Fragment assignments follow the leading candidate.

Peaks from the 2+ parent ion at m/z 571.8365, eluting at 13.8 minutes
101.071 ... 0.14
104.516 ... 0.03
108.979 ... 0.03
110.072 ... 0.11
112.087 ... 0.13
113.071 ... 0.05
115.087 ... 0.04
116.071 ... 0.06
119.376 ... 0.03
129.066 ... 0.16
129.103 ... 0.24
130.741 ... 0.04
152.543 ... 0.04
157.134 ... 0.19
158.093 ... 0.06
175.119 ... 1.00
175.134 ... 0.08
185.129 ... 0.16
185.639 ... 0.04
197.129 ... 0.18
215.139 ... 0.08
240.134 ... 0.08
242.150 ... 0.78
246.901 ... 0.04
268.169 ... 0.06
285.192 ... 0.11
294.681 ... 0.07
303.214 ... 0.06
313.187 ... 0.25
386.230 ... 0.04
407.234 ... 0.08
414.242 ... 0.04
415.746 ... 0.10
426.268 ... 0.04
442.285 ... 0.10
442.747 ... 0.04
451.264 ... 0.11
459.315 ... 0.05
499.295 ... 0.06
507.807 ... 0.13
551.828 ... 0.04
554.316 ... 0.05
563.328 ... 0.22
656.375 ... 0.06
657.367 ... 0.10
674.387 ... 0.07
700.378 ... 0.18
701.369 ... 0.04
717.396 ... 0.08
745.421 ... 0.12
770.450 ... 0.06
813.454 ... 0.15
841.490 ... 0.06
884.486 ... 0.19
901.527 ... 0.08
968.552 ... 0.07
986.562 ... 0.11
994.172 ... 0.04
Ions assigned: 175.119 = y1; 459.315 = y3; 717.396 = y5; 415.746 = y6 2+; 901.527 = y7; 451.264 = y7 2+; 507.807 = y8 2+; 129.066 = b2; 242.150 = b3; 313.187 = b4; 426.268 = b5; 968.552 = b9; 158.093 = y1-NH3; 442.285 = y3-NH3; 700.378 = y5-NH3; 813.454 = y6-NH3; 407.234 = y6-NH3 2+; 442.747 = y7-NH3 2+; 499.295 = y8-NH3 2+; 101.071 = a2; 285.192 = a4; 563.328 = p-NH3 2+; 157.134 = int AL-CO; 185.129 = int AL; 112.087 = imm(R-NH3)
Best hit: GALALEEKRR
Confidence: near certain
Next best: nothing close
Molecular formula: C48H87N17O15 | Monoisotopic mass: 1141.6568 Da | Explained intensity: 65% | Protein match: Myosin-9 (Myh9, Q8VDD5) | Observed mass: 1141.658 Da | Residues whose order the peaks leave open: G1-A2, K8-R9

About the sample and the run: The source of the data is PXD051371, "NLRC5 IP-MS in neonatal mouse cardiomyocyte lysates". Origin (species): Mus musculus. The proteins underwent trypsin digestion. Mass spectrometer: Q Exactive HF. Fragmentation method: HCD.